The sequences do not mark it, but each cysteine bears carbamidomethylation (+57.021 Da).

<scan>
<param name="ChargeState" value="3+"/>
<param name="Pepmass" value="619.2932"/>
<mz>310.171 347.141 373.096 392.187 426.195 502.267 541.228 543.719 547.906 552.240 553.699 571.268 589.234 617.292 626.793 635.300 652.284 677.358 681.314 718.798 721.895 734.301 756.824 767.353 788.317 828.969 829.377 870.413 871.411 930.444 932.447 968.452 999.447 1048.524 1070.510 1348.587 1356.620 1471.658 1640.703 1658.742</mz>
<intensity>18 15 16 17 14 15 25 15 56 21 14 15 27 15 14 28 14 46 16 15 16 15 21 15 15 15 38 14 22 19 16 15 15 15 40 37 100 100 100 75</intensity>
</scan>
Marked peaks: {"y2 +YK": 310.171, "y6": 870.413, "y7 +E": 999.447, "y8 +A": 1070.510, "y9^2+ +A": 571.268, "y10^2+ +Q": 635.300, "y11 +S": 1356.620, "y12 +D": 1471.658, "y13^2+ +W": 829.377, "y13-NH3": 1640.703, "b9-H2O": 968.452, "b11-H2O^2+": 626.793}
Candidate: VVWDSQAAEHFFEYK
Assignment confidence: very high, 99%
Modified residues: none | Formula: C88H118N20O25 | Theoretical neutral mass: 1854.8577 Da | Error: +0.0 ppm | Matched intensity: 44% | Cleavages seen: 9 of 14 | Protein's organism: Mus musculus | Precursor neutral mass: 1854.858 Da | Order not shown by the fragments: H10-E13, Y14-K15

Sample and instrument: The sample was prepared from Mus musculus. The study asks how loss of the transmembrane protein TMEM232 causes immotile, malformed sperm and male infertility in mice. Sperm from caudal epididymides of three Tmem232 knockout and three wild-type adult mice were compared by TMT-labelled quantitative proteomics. Conditions of this sample: material: sperm from caudal epididymis; time: 8 weeks old; multiplexed genotypes: Tmem232 knockout and wild type. Proteins were subjected to digestion with trypsin. Acquisition was done on timsTOF Pro. Fragment peaks have been charge-reduced to 1+ wherever their charge could be determined.